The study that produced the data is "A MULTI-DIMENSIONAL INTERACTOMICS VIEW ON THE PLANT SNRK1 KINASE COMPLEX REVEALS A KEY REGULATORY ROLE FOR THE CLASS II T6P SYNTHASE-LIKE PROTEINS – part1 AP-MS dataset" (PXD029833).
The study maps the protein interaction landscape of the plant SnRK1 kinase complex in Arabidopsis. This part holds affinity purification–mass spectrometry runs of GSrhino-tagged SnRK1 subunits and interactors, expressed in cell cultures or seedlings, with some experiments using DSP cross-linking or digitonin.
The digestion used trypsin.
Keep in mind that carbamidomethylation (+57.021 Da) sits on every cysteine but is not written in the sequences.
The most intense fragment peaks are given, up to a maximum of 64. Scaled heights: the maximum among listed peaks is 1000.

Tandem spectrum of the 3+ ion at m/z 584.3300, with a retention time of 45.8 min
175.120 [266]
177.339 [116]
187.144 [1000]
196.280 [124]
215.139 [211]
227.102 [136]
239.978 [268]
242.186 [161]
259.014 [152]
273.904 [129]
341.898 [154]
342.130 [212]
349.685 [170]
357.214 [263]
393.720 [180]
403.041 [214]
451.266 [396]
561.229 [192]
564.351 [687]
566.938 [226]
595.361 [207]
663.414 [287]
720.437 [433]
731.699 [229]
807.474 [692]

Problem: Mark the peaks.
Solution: {"175.120": "y1", "451.266": "y3", "564.351": "y4", "663.414": "y5", "720.437": "y6", "807.474": "y7", "215.139": "b2", "187.144": "a2", "227.102": "internal PE", "242.186": "internal LK", "342.130": "internal DPE", "357.214": "internal LKD"}

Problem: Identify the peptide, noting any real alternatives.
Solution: TILKDPEFSGVLYLR
Assignment confidence: firm

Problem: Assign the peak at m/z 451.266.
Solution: You are looking at y3 at m/z 451.266, which corresponds to the last 3 residues (YLR), charge 1+.

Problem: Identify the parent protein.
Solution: Telomere repeat-binding factor 1 (TRB1, Q8VWK4), residues 30 to 44; the same sequence is also encoded elsewhere (other genes: 3).

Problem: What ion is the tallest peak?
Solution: Identity of m/z 187.144: a2 - the first 2 residues (TI), charge 1+, minus CO.